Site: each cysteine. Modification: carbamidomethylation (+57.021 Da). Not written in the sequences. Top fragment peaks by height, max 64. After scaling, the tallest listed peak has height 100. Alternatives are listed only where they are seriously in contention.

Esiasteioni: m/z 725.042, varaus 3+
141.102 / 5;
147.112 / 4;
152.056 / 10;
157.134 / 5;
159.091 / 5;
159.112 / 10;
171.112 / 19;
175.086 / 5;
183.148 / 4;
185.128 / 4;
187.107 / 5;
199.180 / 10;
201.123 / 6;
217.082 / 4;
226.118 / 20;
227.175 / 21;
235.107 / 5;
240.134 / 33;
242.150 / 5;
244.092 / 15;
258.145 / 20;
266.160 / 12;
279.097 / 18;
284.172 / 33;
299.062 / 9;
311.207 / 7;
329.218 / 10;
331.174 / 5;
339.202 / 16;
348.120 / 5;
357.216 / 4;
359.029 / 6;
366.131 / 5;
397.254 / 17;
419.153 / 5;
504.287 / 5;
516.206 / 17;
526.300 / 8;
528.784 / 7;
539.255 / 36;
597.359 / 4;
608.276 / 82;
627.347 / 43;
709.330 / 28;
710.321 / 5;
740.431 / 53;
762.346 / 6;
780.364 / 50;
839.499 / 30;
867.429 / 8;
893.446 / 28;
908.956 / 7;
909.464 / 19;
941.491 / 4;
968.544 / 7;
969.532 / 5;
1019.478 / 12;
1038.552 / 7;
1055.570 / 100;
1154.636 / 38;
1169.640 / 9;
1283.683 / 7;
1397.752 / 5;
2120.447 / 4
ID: IGSVFSGQNEVSEVLTEIHK
Confidence in the match: very high, 99%
Not ruled out: none
Share of listed intensity explained: 52%; Cleavages seen: 15 of 19; Organism: Caenorhabditis elegans
Fragment annotation: y1+ at 147.11, int. SV-CO at 159.11, b2+ at 171.11, int. SV at 187.11, int. SE at 217.08, int. FS at 235.11, b3-H2O+ at 240.13, int. NE at 244.09, b3+ at 258.15, y2-H2O+ at 266.16, y2+ at 284.17, a4+ at 329.22, b4-H2O+ at 339.20, b4+ at 357.22, y3+ at 397.25, b5+ at 504.29, y4+ at 526.30, y5+ at 627.35, y6+ at 740.43, y7+ at 839.50, y16++ at 908.96, y8+ at 968.54, b10+ at 1019.48, y9-NH3+ at 1038.55, y9+ at 1055.57, y10+ at 1154.64, y11+ at 1283.68

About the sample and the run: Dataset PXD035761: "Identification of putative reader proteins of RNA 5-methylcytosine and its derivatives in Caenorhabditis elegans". Sample species: Caenorhabditis elegans. Sample details: material: whole worm lysate, RNA bait pulldown; time: gravid adult; medium: NGM plates with E. coli HB101. Enzyme used for proteolysis: trypsin. The mass spectrometer used for acquisition was Q Exactive. Processing: isotope clusters collapsed and converted to charge 1; other peaks left as measured.